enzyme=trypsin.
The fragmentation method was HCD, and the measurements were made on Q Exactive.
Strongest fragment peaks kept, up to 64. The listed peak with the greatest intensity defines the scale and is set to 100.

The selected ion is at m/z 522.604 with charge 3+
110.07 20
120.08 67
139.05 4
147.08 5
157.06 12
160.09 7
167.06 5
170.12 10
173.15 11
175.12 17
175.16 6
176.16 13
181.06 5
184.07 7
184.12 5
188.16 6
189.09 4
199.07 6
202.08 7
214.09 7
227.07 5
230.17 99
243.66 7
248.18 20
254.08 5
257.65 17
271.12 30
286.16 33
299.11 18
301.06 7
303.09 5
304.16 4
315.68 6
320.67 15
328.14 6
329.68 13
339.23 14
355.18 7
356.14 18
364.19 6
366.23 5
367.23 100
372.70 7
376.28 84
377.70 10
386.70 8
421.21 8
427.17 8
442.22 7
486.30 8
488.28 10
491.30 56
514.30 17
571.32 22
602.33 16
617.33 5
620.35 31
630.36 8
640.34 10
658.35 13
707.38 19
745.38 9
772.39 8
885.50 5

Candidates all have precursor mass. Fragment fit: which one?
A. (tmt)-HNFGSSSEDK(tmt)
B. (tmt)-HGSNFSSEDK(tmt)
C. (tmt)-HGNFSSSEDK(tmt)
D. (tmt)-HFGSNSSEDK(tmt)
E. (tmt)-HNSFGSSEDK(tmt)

Choice D ((tmt)-HFGSNSSEDK(tmt)). Match counts for b and y ions: 8 for A, 8 for B, 8 for C, 14 for D and 8 for E.

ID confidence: 99%
Ion assignments: 110.07 -> imm(H), 120.08 -> imm(F), 184.07 -> SN-H2O internal, 184.12 -> b1++, 202.08 -> SN internal, 230.17 -> whole tag, 257.65 -> b2++, 286.16 -> b3++, 320.67 -> b4-H2O++, 329.68 -> b4++, 339.23 -> a1, 367.23 -> b1, 376.28 -> y1, 377.70 -> b5-H2O++, 386.70 -> b5++, 421.21 -> b6-H2O++, 486.30 -> a2, 491.30 -> y2, 514.30 -> b2, 571.32 -> b3, 602.33 -> y3-H2O, 620.35 -> y3, 630.36 -> a4, 640.34 -> b4-H2O, 658.35 -> b4, 707.38 -> y4, 772.39 -> b5